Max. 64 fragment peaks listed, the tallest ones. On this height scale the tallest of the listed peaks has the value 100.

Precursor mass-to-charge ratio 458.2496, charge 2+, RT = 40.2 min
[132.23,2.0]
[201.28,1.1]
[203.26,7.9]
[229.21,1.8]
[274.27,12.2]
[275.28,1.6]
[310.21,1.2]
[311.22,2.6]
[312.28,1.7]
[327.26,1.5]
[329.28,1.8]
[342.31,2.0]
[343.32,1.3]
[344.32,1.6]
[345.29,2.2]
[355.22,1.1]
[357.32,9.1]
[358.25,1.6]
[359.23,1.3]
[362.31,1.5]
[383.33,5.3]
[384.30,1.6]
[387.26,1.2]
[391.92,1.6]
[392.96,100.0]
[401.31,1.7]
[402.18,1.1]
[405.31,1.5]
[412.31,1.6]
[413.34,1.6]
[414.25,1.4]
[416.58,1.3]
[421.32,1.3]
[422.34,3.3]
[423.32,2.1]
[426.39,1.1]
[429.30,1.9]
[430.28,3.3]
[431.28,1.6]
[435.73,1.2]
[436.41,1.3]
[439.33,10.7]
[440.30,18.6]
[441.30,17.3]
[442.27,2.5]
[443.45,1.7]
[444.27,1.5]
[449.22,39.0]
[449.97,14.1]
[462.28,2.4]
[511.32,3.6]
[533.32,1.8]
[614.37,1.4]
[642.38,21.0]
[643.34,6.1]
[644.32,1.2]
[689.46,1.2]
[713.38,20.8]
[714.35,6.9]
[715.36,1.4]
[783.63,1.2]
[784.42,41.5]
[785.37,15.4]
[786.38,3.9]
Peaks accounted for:
- y1, 132.23
- y3, 274.27
- y4, 345.29
- a5, 430.28
- b5-18 or y5-18, 440.30
- precursor-18^2, 449.22
- y6-18, 511.32
- b7, 642.38
- b7+i, 643.34
- y8 or b8, 713.38
- y9 or b9, 784.42
Matches:
- MASPALAAAL (50%)
- GSAAAAAAAAAL (20%)
- AEREARAL (10%)
The fragments do not clearly separate these candidates.
Neutral mass: 914.485 Da

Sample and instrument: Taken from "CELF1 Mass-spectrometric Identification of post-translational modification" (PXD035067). In terms of species, the sample is from Homo sapiens. GFP-trap immunoprecipitation of GFP-CELF1, SDS-PAGE gel excision (50-120 kDa), trypsin or chymotrypsin digestion; nano-LC C18 45 min gradient, Orbitrap Fusion Lumos DDA top 30, CID ion trap MS/MS; Mascot search with phospho and GlyGly modifications. Conditions of this sample: strain: MCF-10A; material: cells, GFP-CELF1 immunoprecipitate gel band; genotype: overexpression of GFP-tagged wild-type CELF1; extract: chymotrypsin digest. Protease for the digest: chymotrypsin. Which instrument and fragmentation? Orbitrap Fusion Lumos and CID. MS2 resolution: low (0.5 m/z tolerance).